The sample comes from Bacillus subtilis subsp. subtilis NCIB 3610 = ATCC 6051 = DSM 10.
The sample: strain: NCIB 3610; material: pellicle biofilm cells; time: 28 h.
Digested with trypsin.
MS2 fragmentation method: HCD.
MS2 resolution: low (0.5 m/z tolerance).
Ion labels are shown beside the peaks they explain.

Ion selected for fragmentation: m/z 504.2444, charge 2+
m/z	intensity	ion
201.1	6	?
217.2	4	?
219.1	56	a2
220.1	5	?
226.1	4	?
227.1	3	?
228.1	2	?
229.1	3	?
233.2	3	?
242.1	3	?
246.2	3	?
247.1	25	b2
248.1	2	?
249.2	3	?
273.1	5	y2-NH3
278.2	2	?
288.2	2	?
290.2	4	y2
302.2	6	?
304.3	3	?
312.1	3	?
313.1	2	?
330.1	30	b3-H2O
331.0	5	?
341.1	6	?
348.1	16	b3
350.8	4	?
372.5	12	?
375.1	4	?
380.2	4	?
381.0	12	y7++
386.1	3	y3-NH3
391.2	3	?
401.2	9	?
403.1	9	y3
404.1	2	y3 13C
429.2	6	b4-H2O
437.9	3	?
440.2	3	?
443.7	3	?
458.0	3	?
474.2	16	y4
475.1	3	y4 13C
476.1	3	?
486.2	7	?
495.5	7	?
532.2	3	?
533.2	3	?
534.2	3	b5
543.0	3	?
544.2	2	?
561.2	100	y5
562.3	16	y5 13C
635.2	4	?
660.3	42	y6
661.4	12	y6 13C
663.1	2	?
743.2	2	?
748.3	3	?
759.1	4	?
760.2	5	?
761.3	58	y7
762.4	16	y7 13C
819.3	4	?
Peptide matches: {"DMTVSAIDR": 0.99}
Chemical formula: C40H70N12O16S
Precursor error: -1.1 ppm
Share of listed intensity explained: 72%
Source protein: Alkaline phosphatase 4 (phoA, P19406)
Protein's organism: Bacillus subtilis
Stretches of unproven order: D1-M2, D8-R9